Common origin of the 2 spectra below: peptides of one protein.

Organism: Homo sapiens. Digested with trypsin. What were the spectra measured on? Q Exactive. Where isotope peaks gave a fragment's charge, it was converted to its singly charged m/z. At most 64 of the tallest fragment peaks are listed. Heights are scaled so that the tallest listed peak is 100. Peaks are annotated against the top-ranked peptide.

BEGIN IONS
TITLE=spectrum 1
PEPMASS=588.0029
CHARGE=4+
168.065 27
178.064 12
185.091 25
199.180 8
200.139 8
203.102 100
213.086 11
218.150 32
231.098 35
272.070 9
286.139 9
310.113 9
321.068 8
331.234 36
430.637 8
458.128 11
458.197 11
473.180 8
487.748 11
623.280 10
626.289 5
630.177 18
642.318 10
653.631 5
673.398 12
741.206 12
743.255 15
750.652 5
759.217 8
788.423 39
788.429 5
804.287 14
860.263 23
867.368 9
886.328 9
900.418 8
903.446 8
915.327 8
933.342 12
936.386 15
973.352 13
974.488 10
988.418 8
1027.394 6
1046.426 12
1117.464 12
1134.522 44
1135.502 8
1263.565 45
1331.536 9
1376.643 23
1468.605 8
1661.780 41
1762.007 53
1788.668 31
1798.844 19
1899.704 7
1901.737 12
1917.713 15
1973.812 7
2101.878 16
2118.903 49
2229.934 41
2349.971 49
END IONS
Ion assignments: 218.150 [y2], 331.234 [y3], 673.398 [y6], 788.423 [y7], 903.446 [y8], 974.488 [y9], 487.748 [y9(2+)], 1134.522 [y10], 1263.565 [y11], 1376.643 [y12], 1661.780 [y15], 1798.844 [y16], 653.631 [y17(3+)], 2118.903 [y18], 231.098 [b2], 860.263 [b7], 430.637 [b7(2+)], 973.352 [b8], 200.139 [y2-H2O], 623.280 [y11-H2O(2+)], 2101.878 [y18-NH3], 2229.934 [y19-H2O], 213.086 [b2-H2O], 203.102 [a2], 286.139 [internal-GDL], 310.113 [internal-HGD], 321.068 [internal-C[Carbamidomethyl]C[Carbamidomethyl]], 458.128 [internal-C[Carbamidomethyl]C[Carbamidomethyl]H], 458.197 [internal-ADDR]
Putative peptide: TEC[Carbamidomethyl]C[Carbamidomethyl]HGDLLEC[Carbamidomethyl]ADDRADLAK - 99%

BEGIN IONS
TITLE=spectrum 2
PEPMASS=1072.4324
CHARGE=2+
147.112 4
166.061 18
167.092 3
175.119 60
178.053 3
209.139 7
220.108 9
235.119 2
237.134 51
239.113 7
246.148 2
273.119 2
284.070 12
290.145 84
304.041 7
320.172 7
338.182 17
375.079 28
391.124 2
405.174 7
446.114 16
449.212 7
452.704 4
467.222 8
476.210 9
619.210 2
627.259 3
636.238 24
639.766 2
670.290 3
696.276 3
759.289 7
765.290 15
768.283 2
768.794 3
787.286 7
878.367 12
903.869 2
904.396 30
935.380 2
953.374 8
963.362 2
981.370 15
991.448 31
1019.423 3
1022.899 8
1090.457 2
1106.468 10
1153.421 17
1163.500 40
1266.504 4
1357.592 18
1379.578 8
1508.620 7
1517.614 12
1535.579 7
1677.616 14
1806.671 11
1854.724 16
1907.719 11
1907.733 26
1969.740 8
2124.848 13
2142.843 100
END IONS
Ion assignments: 175.119 [y1], 290.145 [y2], 405.174 [y3], 476.210 [y4], 636.238 [y5], 765.290 [y6], 878.367 [y7], 991.448 [y8], 1106.468 [y9], 1163.500 [y10], 1357.592 [y11], 1517.614 [y12], 1677.616 [y13], 1806.671 [y14], 1907.733 [y15], 1022.899 [y16(2+)], 237.134 [b2], 338.182 [b3], 467.222 [b4], 627.259 [b5], 787.286 [b6], 981.370 [b7], 1153.421 [b9], 1266.504 [b10], 1379.578 [b11], 1508.620 [b12], 1854.724 [b15], 1969.740 [b16], 273.119 [y2-NH3], 619.210 [y5-NH3], 670.290 [y11-H2O(2+)], 320.172 [b3-H2O], 449.212 [b4-H2O], 963.362 [b7-H2O], 209.139 [a2], 759.289 [a6], 953.374 [a7], 239.113 [internal-HT]
Putative peptide: VHTEC[Carbamidomethyl]C[Carbamidomethyl]H[Carbamidomethyl]GDLLEC[Carbamidomethyl]ADDR - 90%

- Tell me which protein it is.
  Albumin (ALB, P02768).

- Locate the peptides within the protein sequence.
  VHTECCHGDLLECADDR (265-281), TECCHGDLLECADDRADLAK (267-286).

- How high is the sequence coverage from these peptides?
  Of the 609 residues in the protein, the peptides cover 22, or 4%.